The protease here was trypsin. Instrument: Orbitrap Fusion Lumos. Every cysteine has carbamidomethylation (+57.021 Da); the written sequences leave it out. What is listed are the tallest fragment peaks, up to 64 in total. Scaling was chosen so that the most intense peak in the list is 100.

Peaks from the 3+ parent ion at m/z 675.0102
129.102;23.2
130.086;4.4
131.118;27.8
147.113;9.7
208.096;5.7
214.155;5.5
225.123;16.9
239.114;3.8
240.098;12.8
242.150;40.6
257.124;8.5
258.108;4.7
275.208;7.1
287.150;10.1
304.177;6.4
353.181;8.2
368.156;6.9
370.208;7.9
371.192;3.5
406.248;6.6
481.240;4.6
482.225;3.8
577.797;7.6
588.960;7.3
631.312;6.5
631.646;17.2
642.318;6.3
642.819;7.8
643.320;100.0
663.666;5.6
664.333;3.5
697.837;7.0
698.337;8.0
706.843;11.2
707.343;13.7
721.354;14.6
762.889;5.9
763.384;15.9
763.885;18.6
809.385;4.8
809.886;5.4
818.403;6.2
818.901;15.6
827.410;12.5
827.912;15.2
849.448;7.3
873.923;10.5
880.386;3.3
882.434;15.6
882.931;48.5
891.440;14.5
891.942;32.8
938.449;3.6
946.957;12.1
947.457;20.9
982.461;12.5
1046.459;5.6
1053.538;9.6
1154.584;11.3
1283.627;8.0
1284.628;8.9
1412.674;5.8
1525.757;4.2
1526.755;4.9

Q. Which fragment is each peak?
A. 147.113 is y1 +K, 275.208 is y2 +K, 406.248 is y3 +M, 664.333 is y5 +EE, 721.354 is y6 +G, 849.448 is y7 +K, 1053.538 is y9 +GF, 1154.584 is y10 +T, 577.797 is y10(2+), 1283.627 is y11 +E, 642.318 is y11(2+), 1412.674 is y12 +Q[Deamidated], 706.843 is y12(2+), 1525.757 is y13 +L, 763.384 is y13(2+), 827.410 is y14(2+) +Q, 891.440 is y15(2+) +Q, 242.150 is b2 +LQ, 370.208 is b3 +Q, 809.385 is b14(2+), 129.102 is y1-H2O, 130.086 is y1-NH3, 697.837 is y12-H2O(2+), 818.403 is y14-H2O(2+), 818.901 is y14-NH3(2+), 882.434 is y15-H2O(2+), 882.931 is y15-NH3(2+), 946.957 is y16-NH3(2+), 225.123 is b2-NH3, 353.181 is b3-NH3, 481.240 is b4-NH3, 643.320 is b11-NH3(2+), 214.155 is a2, 257.124 is QQ internal, 371.192 is QLQ[Deamidated] internal, 642.819 is y11(2+) isotope, 698.337 is y12-H2O(2+) isotope, 707.343 is y12(2+) isotope, 763.885 is y13(2+) isotope, 809.886 is b14(2+) isotope, 827.912 is y14(2+) isotope, 947.457 is y16-NH3(2+) isotope, 1284.628 is y11 isotope, 1526.755 is y13 isotope

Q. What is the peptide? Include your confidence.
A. LQQQLQ[Deamidated]ETGFKGEEMKK [98%]

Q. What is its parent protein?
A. Phosphonate ABC transporter phosphate-binding periplasmic component (CTI18_05415, A0A1P8JM30), residues 105 to 121 (not unique: other genes encoding it, 5).

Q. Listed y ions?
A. y1, y2, y3, y5, y6, y7, y9, y10, y11, y12, y13, y14 and y15.

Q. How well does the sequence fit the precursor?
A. The calculated m/z equals 675.0103; accordingly, the error equals -0.2 ppm.

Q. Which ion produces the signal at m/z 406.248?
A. What appears at m/z 406.248 is y3, namely the last 3 residues (MKK), charge 1+.